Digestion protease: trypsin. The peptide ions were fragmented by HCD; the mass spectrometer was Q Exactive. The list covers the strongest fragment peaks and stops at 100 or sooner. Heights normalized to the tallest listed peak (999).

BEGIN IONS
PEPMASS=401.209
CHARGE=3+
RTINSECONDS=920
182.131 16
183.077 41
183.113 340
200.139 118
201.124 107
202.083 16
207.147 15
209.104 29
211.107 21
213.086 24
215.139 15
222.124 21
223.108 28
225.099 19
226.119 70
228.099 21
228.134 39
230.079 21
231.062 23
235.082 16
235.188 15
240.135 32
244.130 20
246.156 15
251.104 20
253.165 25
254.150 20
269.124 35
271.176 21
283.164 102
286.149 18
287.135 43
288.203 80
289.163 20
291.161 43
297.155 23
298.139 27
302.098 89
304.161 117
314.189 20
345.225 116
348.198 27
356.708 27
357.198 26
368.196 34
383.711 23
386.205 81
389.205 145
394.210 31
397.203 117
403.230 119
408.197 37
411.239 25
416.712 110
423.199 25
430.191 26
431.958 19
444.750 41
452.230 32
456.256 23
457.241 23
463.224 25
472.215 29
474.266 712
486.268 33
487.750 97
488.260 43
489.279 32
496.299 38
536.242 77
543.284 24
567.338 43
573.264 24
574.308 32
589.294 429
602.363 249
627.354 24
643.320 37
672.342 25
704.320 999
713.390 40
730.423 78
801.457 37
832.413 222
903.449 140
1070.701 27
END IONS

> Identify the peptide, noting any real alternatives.
GAVAAKDDAVER (99%)

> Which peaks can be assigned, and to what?
704.320 is y6, 474.266 is y4, 589.294 is y5, 832.413 is y7, 903.449 is y8, 403.230 is y3, 200.139 is a3, 304.161 is y2, 416.712 is y7++, 487.750 is y9++, 302.098 is internal DDA, 386.205 is y3-NH3, 287.135 is y2-NH3, 228.134 is b3, 408.197 is y7-NH3++, 452.230 is y8++, 430.191 is internal AKDD, 231.062 is internal DD, 456.256 is y4-H2O, 457.241 is y4-NH3, 271.176 is internal AAK, 244.130 is internal KD, 286.149 is y2-H2O

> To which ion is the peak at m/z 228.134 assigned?
What appears at m/z 228.134 is b3, namely the first 3 residues (GAV), charge 1+.

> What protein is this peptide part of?
Uncharacterized protein (LMXM_32_2460, E9B485), residues 563 to 574.

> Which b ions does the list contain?
b3.

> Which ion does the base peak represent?
Assignment for m/z 704.320: y6, i.e. the last 6 residues (DDAVER), charge 1+.